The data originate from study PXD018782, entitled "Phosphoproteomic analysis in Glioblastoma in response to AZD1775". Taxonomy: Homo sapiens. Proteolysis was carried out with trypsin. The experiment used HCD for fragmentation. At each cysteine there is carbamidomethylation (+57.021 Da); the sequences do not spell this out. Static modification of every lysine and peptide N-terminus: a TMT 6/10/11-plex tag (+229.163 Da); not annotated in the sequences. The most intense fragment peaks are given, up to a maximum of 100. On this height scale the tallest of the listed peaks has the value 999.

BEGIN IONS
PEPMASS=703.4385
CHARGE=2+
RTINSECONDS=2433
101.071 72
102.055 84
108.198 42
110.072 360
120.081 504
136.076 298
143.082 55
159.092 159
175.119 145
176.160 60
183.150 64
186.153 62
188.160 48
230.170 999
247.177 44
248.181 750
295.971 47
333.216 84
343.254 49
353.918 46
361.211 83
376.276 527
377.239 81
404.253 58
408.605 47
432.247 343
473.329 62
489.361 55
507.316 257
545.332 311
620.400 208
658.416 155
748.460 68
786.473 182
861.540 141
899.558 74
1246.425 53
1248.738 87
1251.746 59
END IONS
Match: MAILQIMK (almost certain)
Mods: only the fixed ones
Molecular formula: C58[13C]8H118N12[15N]2O14S2
Monoisotopic mass: 1404.8602 Da
Backbone bonds with an ion: 7 of 7
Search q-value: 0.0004
From protein: Transcription intermediary factor 1-beta (TRIM28, Q13263)
Position in protein: 297-304
Protein's organism: Homo sapiens
Neutral mass: 1404.862 Da
Order taken from the database: none
Assignments:
101.071  immonium Q
230.170  whole tag
333.216  a1
361.211  b1
376.276  y1
404.253  a2
432.247  b2
507.316  y2
545.332  b3
620.400  y3
658.416  b4
748.460  y4
786.473  b5
861.540  y5
899.558  b6